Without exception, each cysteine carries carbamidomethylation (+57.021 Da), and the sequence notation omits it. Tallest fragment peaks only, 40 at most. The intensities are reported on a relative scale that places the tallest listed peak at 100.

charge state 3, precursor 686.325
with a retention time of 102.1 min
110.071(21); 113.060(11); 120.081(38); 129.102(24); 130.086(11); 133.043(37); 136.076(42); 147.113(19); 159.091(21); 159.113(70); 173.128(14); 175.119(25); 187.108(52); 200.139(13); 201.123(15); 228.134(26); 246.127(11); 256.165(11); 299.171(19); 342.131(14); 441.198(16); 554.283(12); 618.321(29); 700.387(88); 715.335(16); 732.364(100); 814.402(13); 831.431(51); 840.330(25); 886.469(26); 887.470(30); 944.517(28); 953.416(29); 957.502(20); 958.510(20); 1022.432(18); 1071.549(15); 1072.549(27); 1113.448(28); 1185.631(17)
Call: GYGHYFDLCLVNSNLER (confidence 0.90)
Modified residues: only the fixed ones; Chemical formula: C91H133N25O28S; Share of listed intensity explained: 47%; Cleavages seen: 7 of 16; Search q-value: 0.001; Taxon: Bos taurus
Fragment ions:
110.071(21) (immonium H); 113.060(11) (unassigned); 120.081(38) (immonium F); 129.102(24) (unassigned); 130.086(11) (unassigned); 133.043(37) (immonium C(cam)); 136.076(42) (immonium Y); 147.113(19) (unassigned); 159.091(21) (unassigned); 159.113(70) (unassigned); 173.128(14) (unassigned); 175.119(25) (y1); 187.108(52) (unassigned); 200.139(13) (int NL-CO); 201.123(15) (unassigned); 228.134(26) (int NL); 246.127(11) (unassigned); 256.165(11) (unassigned); 299.171(19) (unassigned); 342.131(14) (unassigned); 441.198(16) (unassigned); 554.283(12) (unassigned); 618.321(29) (y5); 700.387(88) (unassigned); 715.335(16) (y6-NH3); 732.364(100) (y6); 814.402(13) (y7-NH3); 831.431(51) (y7); 840.330(25) (b7); 886.469(26) (unassigned); 887.470(30) (unassigned); 944.517(28) (y8); 953.416(29) (b8); 957.502(20) (unassigned); 958.510(20) (unassigned); 1022.432(18) (unassigned); 1071.549(15) (unassigned); 1072.549(27) (unassigned); 1113.448(28) (b9); 1185.631(17) (unassigned)

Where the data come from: Sample organism: Bos taurus. Limited proteolysis coupled to mass spectrometry (LiP-MS) was used to map structural changes in the rod cyclic nucleotide-gated channel when it binds calmodulin, directly in native bovine rod outer segment membranes. Membrane suspensions were incubated with increasing amounts of calmodulin (0-3 ug) and briefly digested with proteinase K (LiP), or mock-treated with water as trypsin-only controls, in quadruplicates. Sample conditions: material: rod outer segment membranes. Proteolysis: trypsin. Tandem mass spectra were obtained on Orbitrap Exploris 480 by means of HCD fragmentation.